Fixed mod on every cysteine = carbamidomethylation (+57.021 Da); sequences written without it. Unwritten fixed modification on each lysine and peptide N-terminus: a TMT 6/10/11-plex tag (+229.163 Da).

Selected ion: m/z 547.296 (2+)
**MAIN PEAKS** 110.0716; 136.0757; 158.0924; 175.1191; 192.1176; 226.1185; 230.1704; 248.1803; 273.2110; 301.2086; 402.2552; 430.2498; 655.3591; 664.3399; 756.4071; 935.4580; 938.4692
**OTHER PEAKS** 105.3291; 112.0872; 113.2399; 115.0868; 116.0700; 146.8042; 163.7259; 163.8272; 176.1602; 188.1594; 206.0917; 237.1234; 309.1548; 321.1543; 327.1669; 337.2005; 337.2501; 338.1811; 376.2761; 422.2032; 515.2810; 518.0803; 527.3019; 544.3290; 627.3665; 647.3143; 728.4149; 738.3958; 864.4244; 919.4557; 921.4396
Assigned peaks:
112.09 imm. R-NH3
136.08 imm. Y
158.09 y1-NH3
175.12 y1
226.12 int. PQ
230.17 intact tag
273.21 a1
301.21 b1
309.15 int. PQT-H2O
321.15 y2-NH3
327.17 int. PQT
338.18 y2
402.26 a2
422.20 y3-NH3
430.25 b2
527.30 b3
627.37 a4
647.31 y5-NH3
655.36 b4
664.34 y5
728.41 a5
738.40 b5-H2O
756.41 b5
Potential peptides:
  AEPQTYR (very strong)
PTMs: only the fixed ones
Chemical formula: C45[13C]4H77N12[15N]O15
Bonds covered: 6 of 6
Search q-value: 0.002
Organism: Homo sapiens
Order not shown by the fragments: none

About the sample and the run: The specimen is from Homo sapiens. Experimental condition: material: lysate mix of HEK293, K-562, HepG2 cells and placenta; method: kinobeads pull-down, TMT labelled. Cleaved with trypsin.